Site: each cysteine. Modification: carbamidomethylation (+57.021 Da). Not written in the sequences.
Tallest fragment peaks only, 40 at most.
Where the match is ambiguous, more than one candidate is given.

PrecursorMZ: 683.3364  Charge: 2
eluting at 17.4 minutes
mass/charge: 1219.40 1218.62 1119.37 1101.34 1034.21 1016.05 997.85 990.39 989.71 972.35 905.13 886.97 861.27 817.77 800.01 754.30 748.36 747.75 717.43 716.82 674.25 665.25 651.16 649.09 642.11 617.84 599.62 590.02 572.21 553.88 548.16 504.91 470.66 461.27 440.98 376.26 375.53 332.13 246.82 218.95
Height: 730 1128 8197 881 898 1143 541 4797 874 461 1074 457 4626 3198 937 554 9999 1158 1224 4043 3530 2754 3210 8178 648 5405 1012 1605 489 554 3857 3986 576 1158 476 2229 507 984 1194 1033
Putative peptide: M[+15.9949]VEEIVTSEGQK
P(correct): 0.99
Alternative assignments: none
Calculated mass: 1364.6493 Da | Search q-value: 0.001 | Source protein: Glutamate synthase (NADH) large subunit (C8U37_10539, A0A2T5IMV9) | Organism: Trichococcus patagoniensis | Stretches of unproven order: G10-K12
Fragment annotation: {"332.13": "y3", "461.27": "y4", "548.16": "y5", "649.09": "y6", "748.36": "y7", "861.27": "y8", "990.39": "y9", "1119.37": "y10", "1218.62": "y11", "246.82": "b2", "376.26": "b3", "504.91": "b4", "717.43": "b6", "905.13": "b8", "1034.21": "b9", "972.35": "y9-H2O", "1101.34": "y10-H2O", "218.95": "a2", "590.02": "a5", "674.25": "prec-H2O^2"}

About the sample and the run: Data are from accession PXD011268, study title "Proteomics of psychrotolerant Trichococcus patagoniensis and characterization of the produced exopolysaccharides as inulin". The sample derives from Trichococcus patagoniensis. Experimental condition: strain: DSM 18806T; material: cells; treatment: growth at 0 °C; extract: French press lysate, in-gel tryptic digest; fraction: gel slice a. Cleaved with trypsin. Spectra were acquired by CID fragmentation; the instrument was LTQ Orbitrap. Fragment masses are of low resolution, good to about 0.5 m/z.